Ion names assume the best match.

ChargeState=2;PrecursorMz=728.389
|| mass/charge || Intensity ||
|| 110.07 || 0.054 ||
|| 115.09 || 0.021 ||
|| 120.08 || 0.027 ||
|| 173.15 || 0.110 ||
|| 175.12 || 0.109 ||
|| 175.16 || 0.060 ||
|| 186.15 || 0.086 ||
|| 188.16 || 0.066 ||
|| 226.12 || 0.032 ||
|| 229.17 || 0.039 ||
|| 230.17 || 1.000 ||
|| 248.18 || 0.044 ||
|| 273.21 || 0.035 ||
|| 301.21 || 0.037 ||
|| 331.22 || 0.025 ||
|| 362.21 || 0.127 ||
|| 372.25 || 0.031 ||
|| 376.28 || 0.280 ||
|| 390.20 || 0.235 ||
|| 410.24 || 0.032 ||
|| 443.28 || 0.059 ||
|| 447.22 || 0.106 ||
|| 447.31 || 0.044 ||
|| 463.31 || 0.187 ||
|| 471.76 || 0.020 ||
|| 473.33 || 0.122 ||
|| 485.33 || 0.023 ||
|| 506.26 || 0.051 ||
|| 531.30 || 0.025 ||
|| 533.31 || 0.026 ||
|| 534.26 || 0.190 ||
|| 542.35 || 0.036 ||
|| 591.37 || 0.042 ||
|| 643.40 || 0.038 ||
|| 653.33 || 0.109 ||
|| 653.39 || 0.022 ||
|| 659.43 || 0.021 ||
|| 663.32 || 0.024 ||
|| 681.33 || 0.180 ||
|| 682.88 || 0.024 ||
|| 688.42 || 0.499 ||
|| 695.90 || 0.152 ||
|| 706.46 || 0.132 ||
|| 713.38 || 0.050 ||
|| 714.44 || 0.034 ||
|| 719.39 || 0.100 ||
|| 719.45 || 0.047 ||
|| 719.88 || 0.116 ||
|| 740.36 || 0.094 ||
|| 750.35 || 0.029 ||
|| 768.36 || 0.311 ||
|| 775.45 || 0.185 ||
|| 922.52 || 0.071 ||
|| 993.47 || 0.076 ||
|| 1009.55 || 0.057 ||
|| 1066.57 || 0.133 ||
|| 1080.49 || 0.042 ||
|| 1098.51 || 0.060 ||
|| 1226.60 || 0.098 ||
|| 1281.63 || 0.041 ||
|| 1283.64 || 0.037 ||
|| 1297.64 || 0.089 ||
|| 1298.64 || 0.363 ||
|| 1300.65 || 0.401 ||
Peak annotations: 120.08 imm. F, 226.12 internal PQ, 230.17 cleaved tag, 362.21 a1, 376.28 y1, 390.20 b1, 447.22 b2, 463.31 y2, 506.26 a3, 534.26 b3, 591.37 y3, 653.33 a4, 663.32 b4-H2O, 681.33 b4, 688.42 y4, 719.39 prec-H2O++, 719.88 prec-H2O++ isotope, 740.36 a5, 750.35 b5-H2O, 768.36 b5, 775.45 y5, 922.52 y6, 993.47 b7, 1009.55 y7, 1066.57 y8, 1080.49 b8
Proposed peptides:
1. [TMT6plex]-C[Carbamidomethyl]GSFSPQSK[TMT6plex] (0.99)
Modified residues: a TMT 6/10/11-plex tag on the N-terminus, carbamidomethylation on C1 and a TMT 6/10/11-plex tag on K9; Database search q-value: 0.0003; Source protein: Vitronectin b (vtnb, A0A669CHV9); Protein positions: 28-36; Taxon: Oreochromis niloticus; Order not shown by the fragments: none

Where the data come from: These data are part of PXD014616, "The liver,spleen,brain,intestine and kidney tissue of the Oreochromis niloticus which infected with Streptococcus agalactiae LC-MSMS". Species of origin: Oreochromis niloticus niloticus. Sample details: fraction: 5. Digestion of the proteins employed trypsin. The mass spectrometer used was Q Exactive, with HCD as the fragmentation method.